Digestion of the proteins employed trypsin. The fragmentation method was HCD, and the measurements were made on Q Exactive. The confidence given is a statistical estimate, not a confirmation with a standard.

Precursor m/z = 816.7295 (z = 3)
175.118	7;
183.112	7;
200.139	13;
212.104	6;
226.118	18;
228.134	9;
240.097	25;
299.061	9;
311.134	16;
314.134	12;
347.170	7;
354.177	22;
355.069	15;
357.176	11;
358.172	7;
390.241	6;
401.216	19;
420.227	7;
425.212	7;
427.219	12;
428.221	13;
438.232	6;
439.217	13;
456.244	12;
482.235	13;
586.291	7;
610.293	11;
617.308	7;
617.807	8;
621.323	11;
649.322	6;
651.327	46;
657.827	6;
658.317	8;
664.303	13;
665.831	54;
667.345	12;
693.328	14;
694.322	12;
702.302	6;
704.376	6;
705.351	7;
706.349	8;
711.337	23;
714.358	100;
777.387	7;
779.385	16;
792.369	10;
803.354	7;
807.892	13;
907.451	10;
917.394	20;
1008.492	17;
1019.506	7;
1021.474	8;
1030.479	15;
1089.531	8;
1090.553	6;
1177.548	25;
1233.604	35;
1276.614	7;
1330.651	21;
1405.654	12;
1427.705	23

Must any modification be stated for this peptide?
Yes, namely cyclisation to pyroglutamate on the N-terminus.

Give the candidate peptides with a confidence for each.
[-17.0265]-QQAPQQQQTPPPQTQQPMFTR (secure, 99%)

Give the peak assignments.
175.118: y1 | 212.104: a2 | 226.118: int(PQ) | 240.097: b2 | 311.134: b3 | 354.177: int(PQQ) | 358.172: int(QQT) | 425.212: int(QAPQ) | 482.235: int(PQQQ) | 610.293: int(PQQQQ) | 617.308: y10^2 | 617.807: y10^2 13C | 651.327: y5 | 664.303: b6 | 665.831: y11^2 | 705.351: y12-H2O^2 | 711.337: int(PQQQQT) | 714.358: y12^2 | 779.385: y6 | 792.369: b7 | 907.451: y7 | 1008.492: y8 | 1021.474: b9 | 1233.604: y10 | 1330.651: y11 | 1427.705: y12

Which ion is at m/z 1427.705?
The ion at m/z 1427.705 is y12, corresponding to the last 12 residues (PPPQTQQPMFTR), charge 1+.

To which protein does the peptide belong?
Iron-sulfur cluster carrier protein (mrp, O66946), residues 85 to 105.

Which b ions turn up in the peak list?
b2, b3, b6, b7 and b9.

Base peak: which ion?
What appears at m/z 714.358 is y12^2, namely the last 12 residues (PPPQTQQPMFTR), charge 2+.